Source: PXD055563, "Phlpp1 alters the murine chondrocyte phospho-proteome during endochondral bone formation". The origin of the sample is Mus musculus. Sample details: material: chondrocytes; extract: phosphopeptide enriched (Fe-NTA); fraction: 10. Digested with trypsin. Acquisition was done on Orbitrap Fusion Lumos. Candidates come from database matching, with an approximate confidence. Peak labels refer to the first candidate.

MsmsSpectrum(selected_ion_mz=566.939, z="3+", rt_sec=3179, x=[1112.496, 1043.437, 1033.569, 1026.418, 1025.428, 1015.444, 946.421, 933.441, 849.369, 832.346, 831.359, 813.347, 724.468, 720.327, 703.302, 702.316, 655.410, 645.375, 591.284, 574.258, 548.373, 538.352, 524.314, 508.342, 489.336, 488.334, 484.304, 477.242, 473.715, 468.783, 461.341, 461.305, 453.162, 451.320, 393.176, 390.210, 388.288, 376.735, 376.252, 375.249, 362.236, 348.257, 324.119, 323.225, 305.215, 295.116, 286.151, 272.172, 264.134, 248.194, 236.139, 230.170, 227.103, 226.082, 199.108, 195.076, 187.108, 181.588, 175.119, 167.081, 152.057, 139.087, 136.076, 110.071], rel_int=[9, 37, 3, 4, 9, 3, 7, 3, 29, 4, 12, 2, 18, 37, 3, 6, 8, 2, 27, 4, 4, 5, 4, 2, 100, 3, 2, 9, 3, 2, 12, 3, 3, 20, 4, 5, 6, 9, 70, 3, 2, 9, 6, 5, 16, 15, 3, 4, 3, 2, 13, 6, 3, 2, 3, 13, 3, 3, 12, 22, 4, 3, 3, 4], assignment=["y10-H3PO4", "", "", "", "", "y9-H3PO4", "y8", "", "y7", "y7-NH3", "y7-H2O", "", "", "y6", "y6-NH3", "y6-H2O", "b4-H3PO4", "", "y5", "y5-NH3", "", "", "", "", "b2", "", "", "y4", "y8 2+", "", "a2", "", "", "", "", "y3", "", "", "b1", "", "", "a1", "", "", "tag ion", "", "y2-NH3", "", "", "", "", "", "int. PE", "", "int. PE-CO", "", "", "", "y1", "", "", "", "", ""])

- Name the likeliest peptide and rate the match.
  1. [TMTpro]-ALPS[Phospho]PEENSSQR	confident

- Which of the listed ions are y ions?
  y1, y3, y4, y5, y6, y7 and y8.

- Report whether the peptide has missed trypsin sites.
  None were missed.

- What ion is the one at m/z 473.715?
  The m/z 473.715 peak is y8 2+, meaning the last 8 residues (PEENSSQR), charge 2+.